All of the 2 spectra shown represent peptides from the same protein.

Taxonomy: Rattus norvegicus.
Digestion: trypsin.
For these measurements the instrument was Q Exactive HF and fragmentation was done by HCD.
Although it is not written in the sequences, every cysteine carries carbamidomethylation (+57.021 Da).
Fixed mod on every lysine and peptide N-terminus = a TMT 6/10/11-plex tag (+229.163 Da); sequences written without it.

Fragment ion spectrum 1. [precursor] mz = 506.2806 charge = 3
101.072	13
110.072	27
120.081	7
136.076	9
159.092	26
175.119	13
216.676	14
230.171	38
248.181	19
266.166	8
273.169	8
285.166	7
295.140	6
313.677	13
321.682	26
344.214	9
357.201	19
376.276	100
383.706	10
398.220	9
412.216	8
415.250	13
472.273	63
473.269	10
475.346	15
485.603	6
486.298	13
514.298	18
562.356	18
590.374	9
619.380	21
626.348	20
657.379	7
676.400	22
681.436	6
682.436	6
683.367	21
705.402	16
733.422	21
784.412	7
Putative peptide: GGAGPGGTGGGWK
Chance of being right: 99%
Peaks accounted for:
101.072	13 unassigned
110.072	27 unassigned
120.081	7 unassigned
136.076	9 unassigned
159.092	26 imm(W)
175.119	13 unassigned
216.676	14 unassigned
230.171	38 cleaved tag
248.181	19 unassigned
266.166	8 unassigned
273.169	8 y2-NH3^2
285.166	7 unassigned
295.140	6 unassigned
313.677	13 unassigned
321.682	26 unassigned
344.214	9 b2
357.201	19 unassigned
376.276	100 y1
383.706	10 unassigned
398.220	9 unassigned
412.216	8 unassigned
415.250	13 b3
472.273	63 b4
473.269	10 unassigned
475.346	15 unassigned
485.603	6 unassigned
486.298	13 unassigned
514.298	18 unassigned
562.356	18 y2
590.374	9 unassigned
619.380	21 y3
626.348	20 b6
657.379	7 unassigned
676.400	22 y4
681.436	6 unassigned
682.436	6 unassigned
683.367	21 b7
705.402	16 unassigned
733.422	21 y5
784.412	7 b8

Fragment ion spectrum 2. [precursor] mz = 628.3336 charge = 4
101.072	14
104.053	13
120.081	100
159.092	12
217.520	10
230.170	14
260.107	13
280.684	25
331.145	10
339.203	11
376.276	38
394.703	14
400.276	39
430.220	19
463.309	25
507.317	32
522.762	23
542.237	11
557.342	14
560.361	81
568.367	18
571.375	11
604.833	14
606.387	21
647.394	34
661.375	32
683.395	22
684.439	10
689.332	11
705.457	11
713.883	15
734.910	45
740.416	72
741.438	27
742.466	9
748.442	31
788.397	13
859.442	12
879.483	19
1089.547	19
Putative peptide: VAPADGFSDLAMQVMTSPSK
Chance of being right: 99%
Peaks accounted for:
101.072	14 imm(Q)
104.053	13 imm(M)
120.081	100 imm(F)
159.092	12 unassigned
217.520	10 unassigned
230.170	14 cleaved tag
260.107	13 int. MQ
280.684	25 y3^2
331.145	10 int. AMQ
339.203	11 unassigned
376.276	38 y1
394.703	14 unassigned
400.276	39 b2
430.220	19 unassigned
463.309	25 y2
507.317	32 unassigned
522.762	23 unassigned
542.237	11 unassigned
557.342	14 unassigned
560.361	81 y3
568.367	18 b4
571.375	11 unassigned
604.833	14 unassigned
606.387	21 unassigned
647.394	34 y4
661.375	32 unassigned
683.395	22 b5
684.439	10 unassigned
689.332	11 unassigned
705.457	11 unassigned
713.883	15 unassigned
734.910	45 unassigned
740.416	72 b6
741.438	27 unassigned
742.466	9 unassigned
748.442	31 y5
788.397	13 unassigned
859.442	12 unassigned
879.483	19 y6
1089.547	19 b9

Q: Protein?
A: Golgi apparatus protein 1 (Glg1, Q62638).

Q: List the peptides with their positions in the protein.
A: GGAGPGGTGGGWK (91-103), VAPADGFSDLAMQVMTSPSK (1117-1136).

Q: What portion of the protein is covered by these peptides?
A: Residue count: 33 covered of 1171 total (3%).